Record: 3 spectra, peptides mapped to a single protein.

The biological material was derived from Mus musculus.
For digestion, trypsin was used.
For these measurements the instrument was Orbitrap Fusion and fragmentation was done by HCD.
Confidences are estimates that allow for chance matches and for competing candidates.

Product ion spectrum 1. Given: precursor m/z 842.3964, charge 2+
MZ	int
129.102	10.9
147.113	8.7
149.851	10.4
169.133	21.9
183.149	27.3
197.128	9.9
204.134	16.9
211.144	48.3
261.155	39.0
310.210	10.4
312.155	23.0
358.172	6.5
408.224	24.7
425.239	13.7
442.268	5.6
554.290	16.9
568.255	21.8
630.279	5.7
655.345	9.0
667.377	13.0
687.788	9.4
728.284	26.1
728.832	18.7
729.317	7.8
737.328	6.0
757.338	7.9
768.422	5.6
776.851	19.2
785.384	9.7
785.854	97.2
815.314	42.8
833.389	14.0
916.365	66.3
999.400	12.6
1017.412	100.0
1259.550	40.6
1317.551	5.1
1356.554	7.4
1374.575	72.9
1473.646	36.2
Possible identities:
- LPVDK[+114.0429]TTSC[+57.0215]C[+57.0215]FGGK (99%)
Peak annotations: 129.102 (y1-H2O) | 147.113 (y1) | 169.133 (int PV-CO) | 183.149 (a2) | 197.128 (int PV) | 204.134 (y2) | 211.144 (b2) | 261.155 (y3) | 310.210 (b3) | 312.155 (int PVD) | 358.172 (int DK[+114.0429]) | 408.224 (y4) | 425.239 (b4) | 554.290 (int PVDK[+114.0429]) | 568.255 (y5) | 630.279 (y10++) | 655.345 (int PVDK[+114.0429]T) | 667.377 (b5) | 687.788 (y11++) | 728.284 (y6) | 737.328 (y12++) | 768.422 (b6) | 776.851 (y13-H2O++) | 785.854 (y13++) | 815.314 (y7) | 833.389 (precursor-H2O++) | 916.365 (y8) | 999.400 (y9-H2O) | 1017.412 (y9) | 1259.550 (y10) | 1374.575 (y11) | 1473.646 (y12)

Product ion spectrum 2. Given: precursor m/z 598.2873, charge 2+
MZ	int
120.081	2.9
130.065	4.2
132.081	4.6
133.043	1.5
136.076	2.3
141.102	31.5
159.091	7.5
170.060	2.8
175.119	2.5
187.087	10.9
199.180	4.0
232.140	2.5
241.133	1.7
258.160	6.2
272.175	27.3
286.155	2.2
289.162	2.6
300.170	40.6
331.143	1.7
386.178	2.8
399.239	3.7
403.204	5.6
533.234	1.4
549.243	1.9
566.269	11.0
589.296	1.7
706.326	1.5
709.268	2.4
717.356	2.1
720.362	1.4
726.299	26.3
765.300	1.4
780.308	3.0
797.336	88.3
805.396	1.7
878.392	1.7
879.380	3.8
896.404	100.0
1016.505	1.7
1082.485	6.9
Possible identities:
- LWVAC[+57.0215]YNGGR (99%)
Peak annotations: 133.043 (C(cam) immonium) | 136.076 (Y immonium) | 159.091 (W immonium) | 175.119 (y1) | 232.140 (y2) | 258.160 (int WV-CO) | 272.175 (a2) | 286.155 (int WV) | 289.162 (y3) | 300.170 (b2) | 331.143 (int VAC[+57.0215]) | 386.178 (y4-NH3) | 399.239 (b3) | 403.204 (y4) | 533.234 (y9-NH3++) | 549.243 (y5-NH3) | 566.269 (y5) | 709.268 (y6-NH3) | 726.299 (y6) | 780.308 (y7-NH3) | 797.336 (y7) | 879.380 (y8-NH3) | 896.404 (y8) | 1082.485 (y9)

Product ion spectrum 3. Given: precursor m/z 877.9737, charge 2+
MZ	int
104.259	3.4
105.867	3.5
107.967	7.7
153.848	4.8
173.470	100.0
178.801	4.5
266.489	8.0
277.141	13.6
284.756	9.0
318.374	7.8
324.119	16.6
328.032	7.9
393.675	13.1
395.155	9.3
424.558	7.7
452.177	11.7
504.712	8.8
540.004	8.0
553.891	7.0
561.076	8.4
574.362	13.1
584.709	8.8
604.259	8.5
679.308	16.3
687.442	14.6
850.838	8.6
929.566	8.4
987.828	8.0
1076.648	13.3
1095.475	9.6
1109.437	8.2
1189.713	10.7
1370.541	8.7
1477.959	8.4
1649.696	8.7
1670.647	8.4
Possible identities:
- [-17.0265]-QPDAGNIFK[+114.0429]ITGLGVK (99%)
Peak annotations: 324.119 (b3) | 395.155 (b4) | 452.177 (b5) | 574.362 (y6) | 679.308 (b7) | 687.442 (y7) | 929.566 (y8) | 1076.648 (y9) | 1189.713 (y10)

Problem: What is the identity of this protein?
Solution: Regucalcin (Rgn, Q64374).

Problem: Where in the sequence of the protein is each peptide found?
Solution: LWVACYNGGR (214-223), LPVDKTTSCCFGGK (240-253), QPDAGNIFKITGLGVK (275-290).

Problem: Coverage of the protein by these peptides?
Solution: 13% coverage, from 40 of 299 residues.